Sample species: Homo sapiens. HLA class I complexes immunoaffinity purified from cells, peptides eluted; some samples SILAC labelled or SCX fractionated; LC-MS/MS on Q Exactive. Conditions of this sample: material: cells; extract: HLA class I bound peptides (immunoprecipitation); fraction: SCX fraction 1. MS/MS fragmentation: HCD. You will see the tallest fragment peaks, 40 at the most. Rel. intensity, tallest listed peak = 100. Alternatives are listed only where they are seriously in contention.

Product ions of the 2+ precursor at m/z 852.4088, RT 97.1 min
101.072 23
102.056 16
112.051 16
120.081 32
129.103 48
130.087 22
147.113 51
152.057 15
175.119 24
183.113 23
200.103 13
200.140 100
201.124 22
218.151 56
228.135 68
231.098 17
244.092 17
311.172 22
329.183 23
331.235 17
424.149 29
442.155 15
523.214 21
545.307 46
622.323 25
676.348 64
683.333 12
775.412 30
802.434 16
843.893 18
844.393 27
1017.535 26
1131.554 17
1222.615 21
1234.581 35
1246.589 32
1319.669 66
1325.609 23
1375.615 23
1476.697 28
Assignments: 147.113 -> y1 +K | 218.151 -> y2 +A | 331.235 -> y3 +I | 802.434 -> y7 | 1017.535 -> y9 +SQ | 1246.589 -> y11 +DN | 1476.697 -> y13 +TE | 228.135 -> b2 +NL | 329.183 -> b3 +T | 129.103 -> y1-H2O | 130.087 -> y1-NH3 | 201.124 -> y2-NH3 | 311.172 -> b3-H2O | 200.140 -> a2 | 843.893 -> parent-NH3²⁺ | 231.098 -> internal TE | 244.092 -> internal QN(deam) | 101.072 -> Q immonium | 102.056 -> E immonium | 844.393 -> parent-NH3²⁺ 13C
Proposed peptide: NLTEDNSQN(deam)QDLIAK
Confidence: 60%
Close rivals: NLTEDNSQNQ(deam)DLIAK, probability 35%
Too few site-determining ions to place the modification firmly.
Source protein: Ataxin-10 (ATXN10, Q9UBB4); Position in protein: 424-438; Organism: Homo sapiens